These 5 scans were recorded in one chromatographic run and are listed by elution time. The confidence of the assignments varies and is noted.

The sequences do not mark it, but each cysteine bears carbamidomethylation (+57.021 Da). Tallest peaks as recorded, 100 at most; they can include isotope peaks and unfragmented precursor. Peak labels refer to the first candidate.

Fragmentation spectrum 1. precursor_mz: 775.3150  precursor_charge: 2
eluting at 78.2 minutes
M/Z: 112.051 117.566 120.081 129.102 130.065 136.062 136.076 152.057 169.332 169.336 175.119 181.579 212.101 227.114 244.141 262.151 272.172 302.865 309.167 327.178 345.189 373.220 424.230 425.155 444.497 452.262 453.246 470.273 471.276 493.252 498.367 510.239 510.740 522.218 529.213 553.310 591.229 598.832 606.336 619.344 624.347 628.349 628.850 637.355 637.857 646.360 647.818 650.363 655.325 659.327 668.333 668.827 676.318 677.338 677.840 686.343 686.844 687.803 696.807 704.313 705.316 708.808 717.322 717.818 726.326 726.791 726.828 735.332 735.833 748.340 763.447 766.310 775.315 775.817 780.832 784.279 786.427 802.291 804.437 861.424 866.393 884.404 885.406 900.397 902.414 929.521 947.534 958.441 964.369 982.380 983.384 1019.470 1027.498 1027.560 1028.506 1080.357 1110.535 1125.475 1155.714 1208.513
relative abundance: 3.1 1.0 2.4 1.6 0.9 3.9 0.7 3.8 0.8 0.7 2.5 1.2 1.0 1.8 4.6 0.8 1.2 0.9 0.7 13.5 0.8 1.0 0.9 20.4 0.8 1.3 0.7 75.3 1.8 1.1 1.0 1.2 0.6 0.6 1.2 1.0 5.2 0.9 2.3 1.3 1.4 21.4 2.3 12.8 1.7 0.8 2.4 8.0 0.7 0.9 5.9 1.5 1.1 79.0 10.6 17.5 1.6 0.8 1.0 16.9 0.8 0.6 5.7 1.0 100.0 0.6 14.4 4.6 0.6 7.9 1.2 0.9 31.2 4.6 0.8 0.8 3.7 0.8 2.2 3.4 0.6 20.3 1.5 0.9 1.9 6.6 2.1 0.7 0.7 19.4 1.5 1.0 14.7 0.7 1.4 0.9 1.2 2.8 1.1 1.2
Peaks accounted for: [(175.12, "y1"), (373.22, "y3"), (470.27, "y4"), (748.34, "y6"), (861.42, "y7"), (1125.48, "y9"), (244.14, "b2"), (425.16, "b3"), (802.29, "b6"), (1080.36, "b8"), (452.26, "y4-H2O"), (453.25, "y4-NH3"), (553.31, "y5-H3PO4"), (650.36, "y6-H3PO4"), (763.45, "y7-H3PO4"), (1027.50, "y9-H3PO4"), (1208.51, "y10-H3PO4"), (227.11, "b2-NH3"), (327.18, "b3-H3PO4"), (424.23, "b4-H3PO4"), (591.23, "b5-H3PO4"), (704.31, "b6-H3PO4"), (784.28, "b6-H2O"), (982.38, "b8-H3PO4"), (726.33, "p-H3PO4^2+"), (766.31, "p-H2O^2+"), (775.32, "p^2+"), (471.28, "y4 13C"), (705.32, "b6-H3PO4 13C"), (726.83, "p-H3PO4^2+ 13C"), (775.82, "p^2+ 13C"), (983.38, "b8-H3PO4 13C"), (1028.51, "y9-H3PO4 13C")]
Suggested sequence: SRT[Phospho]PS[Phospho]LPT[Phospho]PPTR, 98%
Intensity explained: 58%
Protein: Microtubule-associated protein tau (MAPT, P10636)
Protein positions: 527-538

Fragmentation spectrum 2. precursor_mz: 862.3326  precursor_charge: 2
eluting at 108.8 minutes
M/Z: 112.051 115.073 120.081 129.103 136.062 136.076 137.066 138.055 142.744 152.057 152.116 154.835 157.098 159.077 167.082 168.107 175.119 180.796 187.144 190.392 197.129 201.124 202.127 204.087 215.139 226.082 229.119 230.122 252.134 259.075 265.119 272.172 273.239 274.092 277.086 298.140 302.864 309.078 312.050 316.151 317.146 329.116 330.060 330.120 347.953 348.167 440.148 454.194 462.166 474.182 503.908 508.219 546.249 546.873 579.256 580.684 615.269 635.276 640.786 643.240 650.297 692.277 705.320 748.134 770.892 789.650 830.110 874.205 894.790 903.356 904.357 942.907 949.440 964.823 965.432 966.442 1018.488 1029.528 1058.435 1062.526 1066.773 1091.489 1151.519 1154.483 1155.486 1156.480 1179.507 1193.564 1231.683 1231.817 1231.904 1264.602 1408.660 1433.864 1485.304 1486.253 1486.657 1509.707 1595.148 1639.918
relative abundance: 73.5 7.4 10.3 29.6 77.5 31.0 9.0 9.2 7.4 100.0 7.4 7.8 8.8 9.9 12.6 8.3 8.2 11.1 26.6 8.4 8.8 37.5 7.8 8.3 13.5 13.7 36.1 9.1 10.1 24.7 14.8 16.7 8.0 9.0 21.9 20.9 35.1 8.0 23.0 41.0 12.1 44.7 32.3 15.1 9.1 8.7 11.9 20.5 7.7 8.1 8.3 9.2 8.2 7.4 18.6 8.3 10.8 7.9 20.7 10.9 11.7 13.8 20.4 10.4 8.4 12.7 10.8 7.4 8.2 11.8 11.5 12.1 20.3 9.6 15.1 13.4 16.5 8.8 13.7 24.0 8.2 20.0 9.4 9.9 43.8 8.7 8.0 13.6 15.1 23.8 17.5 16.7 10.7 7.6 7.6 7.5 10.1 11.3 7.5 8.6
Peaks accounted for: [(329.12, "y2"), (643.24, "y5"), (903.36, "y7"), (1154.48, "y10"), (229.12, "b2"), (316.15, "b3"), (265.12, "y2-CH4SO"), (440.15, "y3-H2O"), (298.14, "b3-H2O"), (201.12, "a2"), (136.08, "immonium Y"), (202.13, "a2 13C"), (230.12, "b2 13C"), (330.12, "y2 13C"), (904.36, "y7 13C")]
Suggested sequence: DLSSS[Phospho]PPGPYGQEM[Oxidation]Y, 60%

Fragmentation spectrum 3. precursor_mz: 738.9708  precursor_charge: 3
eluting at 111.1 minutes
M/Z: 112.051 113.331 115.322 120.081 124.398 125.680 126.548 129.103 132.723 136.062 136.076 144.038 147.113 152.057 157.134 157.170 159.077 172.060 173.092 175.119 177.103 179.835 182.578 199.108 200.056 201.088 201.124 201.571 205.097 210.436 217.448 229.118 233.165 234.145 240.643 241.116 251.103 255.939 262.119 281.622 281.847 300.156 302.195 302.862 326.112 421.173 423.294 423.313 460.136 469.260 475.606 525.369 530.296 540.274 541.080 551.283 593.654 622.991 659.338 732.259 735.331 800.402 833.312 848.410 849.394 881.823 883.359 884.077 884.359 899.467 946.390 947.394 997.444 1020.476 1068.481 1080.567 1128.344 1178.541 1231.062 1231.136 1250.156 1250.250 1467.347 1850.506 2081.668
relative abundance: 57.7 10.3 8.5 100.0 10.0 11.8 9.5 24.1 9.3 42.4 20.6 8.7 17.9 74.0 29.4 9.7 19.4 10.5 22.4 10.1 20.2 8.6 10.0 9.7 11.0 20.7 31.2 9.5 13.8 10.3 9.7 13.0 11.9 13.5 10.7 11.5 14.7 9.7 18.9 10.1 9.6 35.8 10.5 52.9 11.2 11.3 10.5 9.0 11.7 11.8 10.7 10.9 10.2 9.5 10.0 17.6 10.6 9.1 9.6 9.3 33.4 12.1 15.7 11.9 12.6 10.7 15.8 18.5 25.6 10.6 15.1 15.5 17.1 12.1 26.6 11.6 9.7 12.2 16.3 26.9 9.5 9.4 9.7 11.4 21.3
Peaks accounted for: [(147.11, "y1"), (234.15, "y2"), (199.11, "y3^2+"), (551.28, "y5"), (833.31, "y7"), (946.39, "y8"), (201.09, "b2"), (129.10, "y1-H2O"), (735.33, "y7-H3PO4"), (848.41, "y8-H3PO4"), (173.09, "a2"), (120.08, "immonium F"), (136.08, "immonium Y"), (947.39, "y8 13C")]
Suggested sequence: AESECLESGASFLDS[Phospho]PGYSK selected as M+1, 90%
Intensity explained: 23%
Protein: Rho GTPase-activating protein 32 (ARHGAP32, A7KAX9)
Protein positions: 807-826

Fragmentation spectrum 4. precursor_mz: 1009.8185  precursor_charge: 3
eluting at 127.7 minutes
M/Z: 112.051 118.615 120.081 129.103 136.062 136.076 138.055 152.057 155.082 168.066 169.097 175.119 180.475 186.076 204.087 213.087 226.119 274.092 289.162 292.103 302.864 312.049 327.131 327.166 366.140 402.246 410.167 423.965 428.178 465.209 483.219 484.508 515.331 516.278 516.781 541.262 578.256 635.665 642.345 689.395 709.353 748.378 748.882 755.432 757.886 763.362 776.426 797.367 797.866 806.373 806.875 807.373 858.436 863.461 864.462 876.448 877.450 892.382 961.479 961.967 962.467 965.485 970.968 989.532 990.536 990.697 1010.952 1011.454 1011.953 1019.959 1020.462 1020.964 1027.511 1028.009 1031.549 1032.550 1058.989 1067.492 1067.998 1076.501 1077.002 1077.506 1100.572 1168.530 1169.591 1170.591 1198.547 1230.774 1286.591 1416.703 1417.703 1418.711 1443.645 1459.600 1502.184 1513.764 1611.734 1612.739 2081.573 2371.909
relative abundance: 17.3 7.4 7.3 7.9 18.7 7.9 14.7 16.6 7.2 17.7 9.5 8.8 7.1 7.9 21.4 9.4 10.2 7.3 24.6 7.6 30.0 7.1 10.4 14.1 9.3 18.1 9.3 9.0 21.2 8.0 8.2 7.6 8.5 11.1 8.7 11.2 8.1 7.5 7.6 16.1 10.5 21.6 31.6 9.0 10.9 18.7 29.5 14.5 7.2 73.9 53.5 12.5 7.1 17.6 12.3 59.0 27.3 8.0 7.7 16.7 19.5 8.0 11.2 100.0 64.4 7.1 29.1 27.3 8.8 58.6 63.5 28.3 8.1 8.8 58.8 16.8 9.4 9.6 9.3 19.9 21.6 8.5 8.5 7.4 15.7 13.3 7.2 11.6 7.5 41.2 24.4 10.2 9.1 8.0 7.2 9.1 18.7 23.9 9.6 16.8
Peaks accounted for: [(175.12, "y1"), (289.16, "y2"), (402.25, "y3"), (515.33, "y4"), (689.40, "y6"), (776.43, "y7"), (863.46, "y8"), (1031.55, "y10"), (516.28, "y10^2+"), (1198.55, "y11"), (1443.65, "y14"), (1611.73, "y16"), (806.37, "y16^2+"), (1019.96, "y21^2+"), (1076.50, "y22^2+"), (763.36, "b7"), (876.45, "b8"), (989.53, "b9"), (1416.70, "b14"), (1513.76, "b15"), (1100.57, "y11-H3PO4"), (797.37, "y16-H2O^2+"), (970.97, "y21-H3PO4^2+"), (1027.51, "y22-H3PO4^2+"), (1067.49, "y22-H2O^2+"), (858.44, "b8-H2O"), (748.38, "b15-H2O^2+"), (169.10, "internal PA"), (213.09, "internal PN[Deamidated]"), (226.12, "internal PAG"), (327.13, "internal PN[Deamidated]GG"), (327.17, "internal GTPA"), (428.18, "internal PN[Deamidated]GGT"), (120.08, "immonium F"), (516.78, "y10^2+ 13C"), (748.88, "b15-H2O^2+ 13C"), (797.87, "y16-H2O^2+ 13C"), (806.88, "y16^2+ 13C"), (807.37, "y16^2+ 13C2"), (864.46, "y8 13C"), (877.45, "b8 13C"), (990.54, "b9 13C"), (1020.46, "y21^2+ 13C"), (1020.96, "y21^2+ 13C2"), (1028.01, "y22-H3PO4^2+ 13C"), (1032.55, "y10 13C"), (1068.00, "y22-H2O^2+ 13C"), (1077.00, "y22^2+ 13C"), (1077.51, "y22^2+ 13C2"), (1417.70, "b14 13C"), (1418.71, "b14 13C2"), (1612.74, "y16 13C")]
Suggested sequence: SFGDKDLILPN[Deamidated]GGTPAGTSS[Phospho]PASSSSLLNR, 90%
Intensity explained: 68%
Protein: Sorting nexin-30 (SNX30, Q5VWJ9)
Protein positions: 48-77

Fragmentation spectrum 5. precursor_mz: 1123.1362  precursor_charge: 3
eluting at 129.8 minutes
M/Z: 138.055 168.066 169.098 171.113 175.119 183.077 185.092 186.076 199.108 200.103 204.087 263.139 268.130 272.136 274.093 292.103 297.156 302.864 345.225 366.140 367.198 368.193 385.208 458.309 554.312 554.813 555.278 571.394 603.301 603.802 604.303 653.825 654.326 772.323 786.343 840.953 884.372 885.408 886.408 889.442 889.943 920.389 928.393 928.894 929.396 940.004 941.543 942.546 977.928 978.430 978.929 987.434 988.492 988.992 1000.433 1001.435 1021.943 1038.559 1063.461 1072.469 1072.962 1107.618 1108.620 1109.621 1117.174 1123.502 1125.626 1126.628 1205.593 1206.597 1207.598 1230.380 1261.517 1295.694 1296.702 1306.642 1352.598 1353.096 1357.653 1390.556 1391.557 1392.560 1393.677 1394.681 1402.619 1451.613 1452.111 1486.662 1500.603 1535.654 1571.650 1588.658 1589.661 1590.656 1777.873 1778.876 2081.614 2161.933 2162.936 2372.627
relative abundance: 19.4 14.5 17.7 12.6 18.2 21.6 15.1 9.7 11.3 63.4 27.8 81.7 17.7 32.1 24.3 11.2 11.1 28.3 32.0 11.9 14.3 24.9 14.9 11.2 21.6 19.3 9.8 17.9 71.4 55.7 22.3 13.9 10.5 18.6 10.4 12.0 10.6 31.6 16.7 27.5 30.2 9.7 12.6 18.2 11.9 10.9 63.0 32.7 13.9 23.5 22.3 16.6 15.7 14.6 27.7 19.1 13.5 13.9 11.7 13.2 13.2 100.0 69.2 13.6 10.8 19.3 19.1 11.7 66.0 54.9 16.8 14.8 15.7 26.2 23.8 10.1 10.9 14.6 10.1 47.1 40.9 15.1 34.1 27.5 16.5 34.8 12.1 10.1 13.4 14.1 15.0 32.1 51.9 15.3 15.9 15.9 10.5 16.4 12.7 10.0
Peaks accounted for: [(263.14, "y2"), (884.37, "y7"), (786.34, "y14^2+"), (200.10, "b2"), (297.16, "b3"), (368.19, "b4"), (183.08, "b2-NH3"), (1500.60, "b27-NH3^2+")]
Suggested sequence: AQPAPPELNSESEDYS[Phospho]PSSSETVRS[Phospho]PNSPF selected as M+1, 45%; or AQPAPPELNS[Phospho]ESEDYSPSSSETVRS[Phospho]PNSPF selected as M+1, 15%; or AQPAPPELNSES[Phospho]EDYSPSSSETVRS[Phospho]PNSPF selected as M+1, 10%; or AQPAPPELN[Deamidated]SESEDYS[Phospho]PSSSETVRS[Phospho]PNSPF, 10%

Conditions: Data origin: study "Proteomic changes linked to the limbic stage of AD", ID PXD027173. The sample was sourced from Homo sapiens. Postmortem brain regions affected in the limbic stage of Alzheimer's disease (Braak III-IV) were compared with control brains by global proteomics, acetylation stoichiometry and phosphoproteomics. The regions are total hippocampus, CA1, entorhinal cortex and perirhinal cortex. Only 7 runs are deposited here, all from Alzheimer's disease tissue, mostly phosphoproteome runs. Digested with trypsin. These are HCD spectra acquired on Q Exactive HF.